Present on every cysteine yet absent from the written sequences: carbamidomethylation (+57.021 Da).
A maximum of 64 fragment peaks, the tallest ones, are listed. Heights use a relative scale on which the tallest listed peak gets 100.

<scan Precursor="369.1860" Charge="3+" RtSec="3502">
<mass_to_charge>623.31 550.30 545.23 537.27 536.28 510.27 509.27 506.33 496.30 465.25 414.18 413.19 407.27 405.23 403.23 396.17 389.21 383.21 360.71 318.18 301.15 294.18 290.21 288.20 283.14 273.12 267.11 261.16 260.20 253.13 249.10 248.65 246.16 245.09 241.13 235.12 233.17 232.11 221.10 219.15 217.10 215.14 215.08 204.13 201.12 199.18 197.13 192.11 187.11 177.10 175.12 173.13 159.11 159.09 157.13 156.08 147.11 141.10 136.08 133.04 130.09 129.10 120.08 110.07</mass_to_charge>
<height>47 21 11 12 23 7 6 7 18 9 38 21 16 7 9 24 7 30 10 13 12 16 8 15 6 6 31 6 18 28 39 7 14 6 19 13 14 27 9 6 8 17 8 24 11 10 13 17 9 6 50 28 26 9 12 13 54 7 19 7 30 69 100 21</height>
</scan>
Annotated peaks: imm(H) at 110.07 | imm(F) at 120.08 | y1-H2O at 129.10 | y1-NH3 at 130.09 | y1 at 147.11 | y2-NH3 at 187.11 | y2 at 204.13 | b2-H2O at 249.10 | b2 at 267.11 | y3-NH3 at 301.15 | y3 at 318.18 | b3-H2O at 396.17 | b3 at 414.18 | y4 at 465.25
Call: EHFINFNGK
Conf.: very strong, 99%
Formula: C51H72N14O14
Calculated mass: 1104.5352 Da
Share of listed intensity explained: 39%
Bond coverage: 6 of 8
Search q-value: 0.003
From protein: RRM domain-containing protein (DPMN_103556, A0A9D4JZA4)

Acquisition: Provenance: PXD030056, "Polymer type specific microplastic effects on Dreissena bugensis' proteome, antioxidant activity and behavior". The analysed material came from Dreissena rostriformis bugensis. enzyme=trypsin. Mass spectrometer used: Q Exactive HF-X.